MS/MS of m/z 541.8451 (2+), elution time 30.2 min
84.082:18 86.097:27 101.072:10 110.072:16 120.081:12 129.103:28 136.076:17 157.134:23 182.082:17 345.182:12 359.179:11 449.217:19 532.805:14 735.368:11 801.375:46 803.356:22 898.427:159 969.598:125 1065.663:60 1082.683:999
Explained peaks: {"1082.683": "prec", "84.082": "imm(K-17)", "86.097": "imm(L/I)", "101.072": "imm(Q)"}
Possible sequences: {"KVRVPRQSL": 0.60}

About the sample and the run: The sample is from Homo sapiens. Tumor homogenized in CHAPS lysis buffer; MHC class I peptides immunoprecipitated with W6/32 antibody beads, dried; nano-LC C18 56-min gradient on Q Exactive HF, data-dependent top-20 MS/MS. Recorded for this sample: material: ovarian tumor tissue; clinical group: high-grade serous ovarian carcinoma; extract: MHC class I immunoprecipitated peptides (W6/32). The spectra come from peptides that were not subjected to protease digestion. The mass spectrometer was Q Exactive HF.